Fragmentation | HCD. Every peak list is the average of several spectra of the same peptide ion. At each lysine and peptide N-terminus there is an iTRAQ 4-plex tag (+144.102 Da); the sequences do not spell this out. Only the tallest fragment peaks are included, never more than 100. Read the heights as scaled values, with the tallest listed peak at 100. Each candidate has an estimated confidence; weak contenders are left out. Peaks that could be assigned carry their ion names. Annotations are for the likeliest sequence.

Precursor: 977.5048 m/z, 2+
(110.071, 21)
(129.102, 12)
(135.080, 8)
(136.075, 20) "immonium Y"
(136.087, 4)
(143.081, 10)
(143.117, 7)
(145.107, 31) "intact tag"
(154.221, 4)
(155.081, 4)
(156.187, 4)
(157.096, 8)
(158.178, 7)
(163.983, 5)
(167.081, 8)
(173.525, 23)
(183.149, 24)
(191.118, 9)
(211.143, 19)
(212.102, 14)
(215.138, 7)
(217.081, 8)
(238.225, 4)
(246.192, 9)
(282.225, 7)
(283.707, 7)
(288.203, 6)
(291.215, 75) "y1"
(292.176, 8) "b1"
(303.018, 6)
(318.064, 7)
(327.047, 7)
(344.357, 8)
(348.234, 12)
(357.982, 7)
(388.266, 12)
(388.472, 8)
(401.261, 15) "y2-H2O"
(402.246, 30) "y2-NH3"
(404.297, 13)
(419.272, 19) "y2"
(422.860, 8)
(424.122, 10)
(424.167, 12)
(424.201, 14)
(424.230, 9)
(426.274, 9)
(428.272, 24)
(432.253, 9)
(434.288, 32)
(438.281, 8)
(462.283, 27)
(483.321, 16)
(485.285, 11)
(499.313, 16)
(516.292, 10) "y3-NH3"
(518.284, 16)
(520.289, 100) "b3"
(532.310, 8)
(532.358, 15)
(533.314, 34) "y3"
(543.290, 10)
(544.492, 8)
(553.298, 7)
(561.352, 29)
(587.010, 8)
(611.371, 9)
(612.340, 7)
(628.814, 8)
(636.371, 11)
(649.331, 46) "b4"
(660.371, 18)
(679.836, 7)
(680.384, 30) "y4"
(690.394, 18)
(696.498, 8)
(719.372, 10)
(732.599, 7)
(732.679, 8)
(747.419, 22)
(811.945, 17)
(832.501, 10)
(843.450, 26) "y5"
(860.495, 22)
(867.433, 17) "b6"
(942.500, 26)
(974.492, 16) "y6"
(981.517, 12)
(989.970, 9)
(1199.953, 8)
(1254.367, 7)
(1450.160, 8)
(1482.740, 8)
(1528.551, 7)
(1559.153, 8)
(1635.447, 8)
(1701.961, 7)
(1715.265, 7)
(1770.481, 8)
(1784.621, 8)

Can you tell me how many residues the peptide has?
It has 13 residues.

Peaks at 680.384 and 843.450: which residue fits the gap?
The gap amounts to 163.066; the matching residue is tyrosine (Y) at residue mass 163.063.

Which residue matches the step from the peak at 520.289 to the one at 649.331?
Here the gap is 129.042, a match for glutamate (E) with its residue mass of 129.043.

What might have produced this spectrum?
FIDEAFLMYFNQK (very high)

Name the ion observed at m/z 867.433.
m/z 867.433 is identified as b6, representing the first 6 residues (FIDEAF), charge 1+.

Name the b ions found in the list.
b1, b3, b4 and b6.

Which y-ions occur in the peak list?
y1, y2, y3, y4, y5 and y6.